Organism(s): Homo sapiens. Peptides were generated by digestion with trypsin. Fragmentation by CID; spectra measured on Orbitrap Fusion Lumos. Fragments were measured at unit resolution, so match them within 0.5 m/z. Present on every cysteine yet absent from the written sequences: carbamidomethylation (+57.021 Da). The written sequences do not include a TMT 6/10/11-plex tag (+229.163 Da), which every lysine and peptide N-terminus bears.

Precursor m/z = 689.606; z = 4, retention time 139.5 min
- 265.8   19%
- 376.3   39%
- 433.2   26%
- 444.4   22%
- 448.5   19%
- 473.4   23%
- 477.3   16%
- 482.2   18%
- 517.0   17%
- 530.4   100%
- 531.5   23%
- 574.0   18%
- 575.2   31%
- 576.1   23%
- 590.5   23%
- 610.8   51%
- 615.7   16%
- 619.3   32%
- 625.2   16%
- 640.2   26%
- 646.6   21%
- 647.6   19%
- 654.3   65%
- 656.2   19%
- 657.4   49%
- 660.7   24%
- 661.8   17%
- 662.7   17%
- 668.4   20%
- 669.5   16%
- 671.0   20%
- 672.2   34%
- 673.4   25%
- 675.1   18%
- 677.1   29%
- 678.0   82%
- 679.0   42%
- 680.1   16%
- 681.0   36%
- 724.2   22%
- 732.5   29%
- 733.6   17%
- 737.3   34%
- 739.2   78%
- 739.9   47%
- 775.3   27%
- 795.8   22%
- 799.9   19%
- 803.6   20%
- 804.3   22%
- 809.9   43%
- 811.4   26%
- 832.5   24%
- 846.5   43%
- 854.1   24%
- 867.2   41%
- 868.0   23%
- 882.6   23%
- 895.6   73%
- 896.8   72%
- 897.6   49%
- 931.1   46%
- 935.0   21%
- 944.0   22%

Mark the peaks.
ion	m/z
y1	376.3
y2	433.2
a2	444.4
y3	530.4
y3+i	531.5
y10^2	625.2
y11^2	660.7
b4	732.5
b4+i	733.6
b12^2	804.3
y15^2	882.6
b5	895.6
y16^2	931.1

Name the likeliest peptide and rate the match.
ELLFYPPSMEAVVSGESCPGK
Match confidence: secure, 99%
Could also be: none in contention

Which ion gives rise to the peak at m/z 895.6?
m/z 895.6 is assigned as b5, that is, the first 5 residues (ELLFY), charge 1+.

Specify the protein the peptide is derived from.
BOS complex subunit NOMO1 (NOMO1, Q15155), residues 771 to 791; number of other genes with the same peptide: 2.

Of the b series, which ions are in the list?
b4, b5 and b12.

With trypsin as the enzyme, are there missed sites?
Zero missed sites.